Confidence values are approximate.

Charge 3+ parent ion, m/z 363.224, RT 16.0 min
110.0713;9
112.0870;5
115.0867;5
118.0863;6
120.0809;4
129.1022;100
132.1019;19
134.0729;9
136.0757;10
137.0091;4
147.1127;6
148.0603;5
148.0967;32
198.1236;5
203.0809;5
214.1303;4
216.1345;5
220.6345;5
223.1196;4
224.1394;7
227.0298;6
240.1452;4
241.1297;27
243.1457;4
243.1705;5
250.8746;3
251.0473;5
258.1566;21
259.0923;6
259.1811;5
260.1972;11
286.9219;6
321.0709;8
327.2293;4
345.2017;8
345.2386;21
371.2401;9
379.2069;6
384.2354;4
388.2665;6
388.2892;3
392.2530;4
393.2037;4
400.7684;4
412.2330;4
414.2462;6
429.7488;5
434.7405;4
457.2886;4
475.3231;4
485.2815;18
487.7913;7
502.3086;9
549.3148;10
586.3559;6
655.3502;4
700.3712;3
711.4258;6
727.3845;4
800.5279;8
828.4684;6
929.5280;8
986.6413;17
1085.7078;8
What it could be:
1. TRLNQSKKL: 99%
Molecular formula: C46H86N16O14
Monoisotopic mass: 1086.6509 Da
Matched intensity: 27%
Backbone bonds with an ion: 7 of 8
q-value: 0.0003
Protein match: Cytospin-A (SPECC1L, Q69YQ0)
Protein's organism: Homo sapiens
Measured neutral mass: 1086.650 Da
Annotation:
132.1019,y1
260.1972,y2
388.2892,y3
475.3231,y4
258.1566,b2
371.2401,b3
485.2815,b4
243.1457,b4^2+
700.3712,b6
828.4684,b7
243.1705,y2-NH3
586.3559,y5-NH3
240.1452,b2-H2O
241.1297,b2-NH3
457.2886,a4
384.2354,internal-RLN
112.0870,imm(R-NH3)

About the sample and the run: Origin (species): Homo sapiens. Experimental condition: material: lung tumor tissue; clinical group: non-small cell lung carcinoma; extract: MHC class I immunoprecipitation (W6/32), eluted peptides. Undigested sample; no protease applied. Measurements were performed with orbitrap as the instrument.